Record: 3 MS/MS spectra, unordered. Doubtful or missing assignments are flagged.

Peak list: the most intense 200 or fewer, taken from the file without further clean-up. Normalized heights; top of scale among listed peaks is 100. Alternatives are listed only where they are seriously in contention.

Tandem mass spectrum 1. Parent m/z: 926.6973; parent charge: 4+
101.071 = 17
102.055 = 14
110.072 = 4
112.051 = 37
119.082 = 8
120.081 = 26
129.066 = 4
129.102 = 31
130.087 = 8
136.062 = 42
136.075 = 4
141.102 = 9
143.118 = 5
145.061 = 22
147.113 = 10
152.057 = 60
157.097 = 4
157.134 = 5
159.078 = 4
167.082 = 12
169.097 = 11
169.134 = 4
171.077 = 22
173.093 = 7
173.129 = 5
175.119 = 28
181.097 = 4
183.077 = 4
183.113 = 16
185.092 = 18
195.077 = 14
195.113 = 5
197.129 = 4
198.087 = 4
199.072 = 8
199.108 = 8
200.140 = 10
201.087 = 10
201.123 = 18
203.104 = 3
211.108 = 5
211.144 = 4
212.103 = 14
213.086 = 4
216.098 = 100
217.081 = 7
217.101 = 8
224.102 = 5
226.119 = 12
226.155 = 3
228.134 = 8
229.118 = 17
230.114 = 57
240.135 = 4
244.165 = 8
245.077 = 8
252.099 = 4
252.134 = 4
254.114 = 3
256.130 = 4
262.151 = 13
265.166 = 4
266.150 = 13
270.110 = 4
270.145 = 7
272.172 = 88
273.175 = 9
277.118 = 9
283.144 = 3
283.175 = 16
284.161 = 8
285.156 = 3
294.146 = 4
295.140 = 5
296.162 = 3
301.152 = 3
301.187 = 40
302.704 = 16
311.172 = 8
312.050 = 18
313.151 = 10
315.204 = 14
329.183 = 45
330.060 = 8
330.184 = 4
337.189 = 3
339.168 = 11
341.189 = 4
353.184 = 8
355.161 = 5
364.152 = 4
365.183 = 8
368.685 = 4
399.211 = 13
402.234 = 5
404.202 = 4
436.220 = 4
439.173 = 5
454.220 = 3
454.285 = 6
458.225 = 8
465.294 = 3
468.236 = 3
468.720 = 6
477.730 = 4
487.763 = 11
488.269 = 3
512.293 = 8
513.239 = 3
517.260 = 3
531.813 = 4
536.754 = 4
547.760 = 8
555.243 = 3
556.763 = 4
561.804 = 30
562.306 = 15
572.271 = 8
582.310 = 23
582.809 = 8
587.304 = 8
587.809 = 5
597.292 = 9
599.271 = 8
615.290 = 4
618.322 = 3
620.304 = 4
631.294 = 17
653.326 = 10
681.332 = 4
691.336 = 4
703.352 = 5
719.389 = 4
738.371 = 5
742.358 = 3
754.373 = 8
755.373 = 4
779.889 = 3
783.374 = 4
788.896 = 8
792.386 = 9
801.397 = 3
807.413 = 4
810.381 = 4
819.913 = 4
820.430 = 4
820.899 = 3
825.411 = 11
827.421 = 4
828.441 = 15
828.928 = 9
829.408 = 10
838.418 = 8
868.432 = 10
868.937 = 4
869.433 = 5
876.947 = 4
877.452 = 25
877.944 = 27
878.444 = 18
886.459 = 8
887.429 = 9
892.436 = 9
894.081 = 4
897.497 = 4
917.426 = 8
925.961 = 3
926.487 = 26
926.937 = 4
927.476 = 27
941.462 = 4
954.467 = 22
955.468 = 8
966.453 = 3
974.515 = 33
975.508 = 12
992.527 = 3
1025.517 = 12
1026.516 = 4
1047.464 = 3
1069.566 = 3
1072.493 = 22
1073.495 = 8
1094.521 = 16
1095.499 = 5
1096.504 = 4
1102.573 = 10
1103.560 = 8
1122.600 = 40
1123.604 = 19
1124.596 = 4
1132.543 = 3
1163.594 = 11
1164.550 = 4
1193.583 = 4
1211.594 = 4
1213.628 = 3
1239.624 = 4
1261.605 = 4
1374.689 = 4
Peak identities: 175.119 y(1), 272.172 y(2), 439.173 y(3), 1072.493 y(9), 536.754 y(9) 2+, 572.271 y(10) 2+, 887.429 y(17) 2+, 145.061 b(2), 216.098 b(3), 329.183 b(4), 341.189 y(3)-H3PO4, 719.389 y(6)-H3PO4, 974.515 y(9)-H3PO4, 487.763 y(9)-H3PO4 2+, 1102.573 y(11)-H3PO4, 1374.689 y(14)-H3PO4, 738.371 y(15)-H3PO4 2+, 788.896 y(16)-H3PO4 2+, 198.087 b(3)-H2O, 311.172 b(4)-H2O, 301.187 a(4), 226.119 internal GAP, 256.130 internal PAS, 266.150 internal PPA, 301.152 internal TAQ, 353.184 internal PPAS, 101.071 immonium Q, 102.055 immonium E, 110.072 immonium H, 217.101 b(3) iso1, 273.175 y(2) iso1, 330.184 b(4) iso1, 488.269 y(9)-H3PO4 2+ iso1, 1073.495 y(9) iso1
Peptide: SGAIPPASTAQTAEASVSTTTVTTGSQGAPGTHQLS[Phospho]PR picked at isotope +1
Estimated confidence: high
Mods: phosphorylation on S36
Theoretical neutral mass: 3701.7534 Da
Matched intensity: 27%
Bonds covered: 9 of 37

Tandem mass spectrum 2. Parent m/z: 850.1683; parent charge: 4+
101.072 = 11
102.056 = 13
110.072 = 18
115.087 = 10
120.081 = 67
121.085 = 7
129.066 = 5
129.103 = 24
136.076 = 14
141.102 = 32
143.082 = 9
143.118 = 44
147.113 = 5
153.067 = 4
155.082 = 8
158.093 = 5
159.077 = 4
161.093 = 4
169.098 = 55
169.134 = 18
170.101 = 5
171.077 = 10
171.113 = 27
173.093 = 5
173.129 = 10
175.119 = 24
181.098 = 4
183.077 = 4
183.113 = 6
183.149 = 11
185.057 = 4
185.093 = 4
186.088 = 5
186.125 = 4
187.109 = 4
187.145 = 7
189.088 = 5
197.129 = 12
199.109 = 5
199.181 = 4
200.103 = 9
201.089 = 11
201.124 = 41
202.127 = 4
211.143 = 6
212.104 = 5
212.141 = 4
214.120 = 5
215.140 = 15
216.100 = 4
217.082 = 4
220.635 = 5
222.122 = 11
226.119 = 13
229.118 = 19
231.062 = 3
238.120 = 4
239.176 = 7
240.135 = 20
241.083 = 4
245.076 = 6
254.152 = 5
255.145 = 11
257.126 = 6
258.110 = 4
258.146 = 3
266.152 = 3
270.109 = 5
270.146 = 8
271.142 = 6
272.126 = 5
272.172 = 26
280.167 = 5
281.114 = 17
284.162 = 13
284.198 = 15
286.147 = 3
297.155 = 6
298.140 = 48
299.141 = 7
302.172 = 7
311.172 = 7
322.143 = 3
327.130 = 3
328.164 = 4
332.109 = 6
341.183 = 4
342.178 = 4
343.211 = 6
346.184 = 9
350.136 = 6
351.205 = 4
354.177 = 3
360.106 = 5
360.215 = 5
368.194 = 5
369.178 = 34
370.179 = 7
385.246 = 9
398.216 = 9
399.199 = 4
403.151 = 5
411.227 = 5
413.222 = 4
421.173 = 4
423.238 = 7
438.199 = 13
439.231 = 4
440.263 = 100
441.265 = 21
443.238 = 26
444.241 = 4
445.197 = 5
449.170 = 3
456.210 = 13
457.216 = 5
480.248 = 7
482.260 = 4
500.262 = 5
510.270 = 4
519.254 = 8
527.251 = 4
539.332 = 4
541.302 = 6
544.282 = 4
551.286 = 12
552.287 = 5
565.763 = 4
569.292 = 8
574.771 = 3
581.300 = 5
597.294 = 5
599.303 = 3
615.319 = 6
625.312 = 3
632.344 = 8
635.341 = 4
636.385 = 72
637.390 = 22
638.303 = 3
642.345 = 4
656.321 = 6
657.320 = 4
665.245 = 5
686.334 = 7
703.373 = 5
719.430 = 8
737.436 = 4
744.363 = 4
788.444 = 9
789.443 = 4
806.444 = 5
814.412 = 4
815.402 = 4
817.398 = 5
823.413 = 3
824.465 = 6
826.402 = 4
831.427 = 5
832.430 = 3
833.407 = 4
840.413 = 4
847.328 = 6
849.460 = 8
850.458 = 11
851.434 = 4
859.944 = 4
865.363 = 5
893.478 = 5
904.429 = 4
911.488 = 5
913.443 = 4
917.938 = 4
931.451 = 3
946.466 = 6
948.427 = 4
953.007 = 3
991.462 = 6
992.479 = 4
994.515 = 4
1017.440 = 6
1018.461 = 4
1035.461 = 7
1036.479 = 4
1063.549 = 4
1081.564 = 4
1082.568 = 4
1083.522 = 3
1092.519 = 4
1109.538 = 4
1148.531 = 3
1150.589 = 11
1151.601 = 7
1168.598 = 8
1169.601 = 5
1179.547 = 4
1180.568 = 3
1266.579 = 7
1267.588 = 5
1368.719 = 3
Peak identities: 175.119 y(1), 272.172 y(2), 343.211 y(3), 440.263 y(4), 220.635 y(4) 2+, 539.332 y(5), 636.385 y(6), 817.398 y(7), 904.429 y(8), 991.462 y(9), 1092.519 y(10), 1179.547 y(11), 1266.579 y(12), 917.938 y(18) 2+, 171.113 b(2), 284.198 b(3), 385.246 b(4), 686.334 b(7), 833.407 b(8), 948.427 b(9), 1035.461 b(10), 158.093 y(1)-NH3, 255.145 y(2)-NH3, 423.238 y(4)-NH3, 719.430 y(7)-H3PO4, 360.215 y(7)-H3PO4 2+, 806.444 y(8)-H3PO4, 893.478 y(9)-H3PO4, 1081.564 y(11)-H3PO4, 1168.598 y(12)-H3PO4, 1368.719 y(14)-H3PO4, 482.260 b(5)-H2O, 597.294 b(6)-H2O, 815.402 b(8)-H2O, 143.118 a(2), 266.152 internal PAP, 272.126 internal AEA, 284.162 internal SIT-H2O, 298.140 internal PAE, 302.172 internal SIT, 332.109 internal TDD, 350.136 internal FDS, 369.178 internal PAEA, 411.227 internal LPAE, 421.173 internal AFDS, 445.197 internal ITDD, 449.170 internal DDAF, 456.210 internal PAEAS, 569.292 internal PAEASL, 102.056 immonium E, 120.081 immonium F, 121.085 immonium F iso1, 299.141 internal PAE iso1, 370.179 internal PAEA iso1, 441.265 y(4) iso1, 457.216 internal PAEAS iso1, 637.390 y(6) iso1, 1082.568 y(11)-H3PO4 iso1, 1169.601 y(12)-H3PO4 iso1, 1267.588 y(12) iso1
Peptide: GIITDDAFDSITSLLPAEASLSSTSST[Phospho]PVPAPR picked at isotope +1
Estimated confidence: moderate
Other contenders: GIITDDAFDSITSLLPAEASLSSTS[Phospho]STPVPAPR picked at isotope +1, very low

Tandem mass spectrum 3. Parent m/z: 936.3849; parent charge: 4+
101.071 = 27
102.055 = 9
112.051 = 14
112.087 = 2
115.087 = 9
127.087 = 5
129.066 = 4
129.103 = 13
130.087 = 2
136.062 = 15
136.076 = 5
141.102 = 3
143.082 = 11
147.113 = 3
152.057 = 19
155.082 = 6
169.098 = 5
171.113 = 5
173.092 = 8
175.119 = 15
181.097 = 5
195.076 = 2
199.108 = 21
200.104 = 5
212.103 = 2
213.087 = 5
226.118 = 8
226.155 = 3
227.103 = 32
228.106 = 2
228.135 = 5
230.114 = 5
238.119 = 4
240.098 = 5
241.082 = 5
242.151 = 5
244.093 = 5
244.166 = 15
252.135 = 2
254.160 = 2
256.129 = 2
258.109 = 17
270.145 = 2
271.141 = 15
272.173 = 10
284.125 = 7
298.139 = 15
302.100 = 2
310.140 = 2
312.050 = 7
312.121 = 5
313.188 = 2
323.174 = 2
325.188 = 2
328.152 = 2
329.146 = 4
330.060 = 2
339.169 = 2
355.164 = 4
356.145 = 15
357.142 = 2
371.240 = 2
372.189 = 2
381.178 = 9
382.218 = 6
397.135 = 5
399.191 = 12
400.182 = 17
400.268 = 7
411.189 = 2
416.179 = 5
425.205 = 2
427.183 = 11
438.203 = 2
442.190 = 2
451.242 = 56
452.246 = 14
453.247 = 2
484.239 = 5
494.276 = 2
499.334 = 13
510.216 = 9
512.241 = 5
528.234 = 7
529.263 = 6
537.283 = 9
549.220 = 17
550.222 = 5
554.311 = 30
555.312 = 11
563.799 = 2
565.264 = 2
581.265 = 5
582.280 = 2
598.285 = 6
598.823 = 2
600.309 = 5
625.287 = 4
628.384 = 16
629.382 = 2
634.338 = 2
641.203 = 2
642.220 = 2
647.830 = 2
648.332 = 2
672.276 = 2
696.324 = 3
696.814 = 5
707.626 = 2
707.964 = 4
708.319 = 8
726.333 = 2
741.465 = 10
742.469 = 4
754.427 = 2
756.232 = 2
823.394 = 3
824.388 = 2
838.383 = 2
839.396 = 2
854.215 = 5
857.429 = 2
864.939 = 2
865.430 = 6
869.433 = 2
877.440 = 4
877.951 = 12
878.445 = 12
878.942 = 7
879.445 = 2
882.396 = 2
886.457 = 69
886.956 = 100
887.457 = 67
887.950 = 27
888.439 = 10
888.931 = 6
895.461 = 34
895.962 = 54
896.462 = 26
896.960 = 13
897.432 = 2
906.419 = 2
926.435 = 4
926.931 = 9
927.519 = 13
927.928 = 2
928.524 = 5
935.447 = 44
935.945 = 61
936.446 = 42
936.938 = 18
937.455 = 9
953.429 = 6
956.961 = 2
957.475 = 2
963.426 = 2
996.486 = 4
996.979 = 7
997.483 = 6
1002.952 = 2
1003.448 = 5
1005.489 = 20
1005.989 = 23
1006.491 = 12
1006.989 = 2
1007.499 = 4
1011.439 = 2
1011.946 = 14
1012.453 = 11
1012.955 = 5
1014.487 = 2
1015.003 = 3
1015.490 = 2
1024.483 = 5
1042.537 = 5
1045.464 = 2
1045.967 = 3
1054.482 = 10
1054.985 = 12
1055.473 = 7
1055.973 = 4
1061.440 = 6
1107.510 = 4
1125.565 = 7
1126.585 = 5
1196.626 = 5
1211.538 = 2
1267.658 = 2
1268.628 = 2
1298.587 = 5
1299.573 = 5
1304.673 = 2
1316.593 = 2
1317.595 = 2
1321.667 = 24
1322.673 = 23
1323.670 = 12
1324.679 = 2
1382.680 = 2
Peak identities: 147.113 y(1), 244.166 y(2), 400.268 y(3), 499.334 y(4), 628.384 y(5), 741.465 y(6), 371.240 y(6) 2+, 927.519 y(8), 143.082 b(2), 271.141 b(3), 400.182 b(4), 598.285 b(6), 953.429 b(9), 129.103 y(1)-H2O, 130.087 y(1)-NH3, 226.155 y(2)-H2O, 1126.585 y(10)-NH3, 563.799 y(10)-NH3 2+, 1196.626 y(11)-H2O, 598.823 y(11)-H2O 2+, 1267.658 y(12)-H2O, 634.338 y(12)-H2O 2+, 1382.680 y(13)-H2O, 581.265 b(6)-NH3, 1107.510 b(11)-H3PO4, 115.087 a(2), 372.189 a(4), 101.071 immonium Q, 102.055 immonium E, 112.087 immonium R-NH3, 629.382 y(5) iso1, 742.469 y(6) iso1, 928.524 y(8) iso1
Peptide: AAQEPTPEEAT[Phospho]PEAT[Phospho]PDSDEDDAATDGEIEVRPK picked at isotope +1
Estimated confidence: low
Other contenders: AAQEPTPEEATPEAT[Phospho]PDS[Phospho]DEDDAATDGEIEVRPK picked at isotope +1, very low; AAQEPTPEEAT[Phospho]PEATPDS[Phospho]DEDDAATDGEIEVRPK picked at isotope +1, very low; AAQEPTPEEATPEAT[Phospho]PDSDEDDAAT[Phospho]DGEIEVRPK picked at isotope +1, very low

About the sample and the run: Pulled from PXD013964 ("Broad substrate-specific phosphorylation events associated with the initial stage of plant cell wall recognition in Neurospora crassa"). The sample originates from Neurospora crassa. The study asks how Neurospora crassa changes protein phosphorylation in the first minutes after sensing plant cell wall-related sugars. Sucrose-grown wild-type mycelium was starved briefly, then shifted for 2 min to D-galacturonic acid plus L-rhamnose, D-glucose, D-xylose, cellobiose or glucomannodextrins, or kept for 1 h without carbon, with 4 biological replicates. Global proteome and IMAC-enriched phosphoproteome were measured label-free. Proteolysis was carried out with trypsin. Recorded on Q Exactive.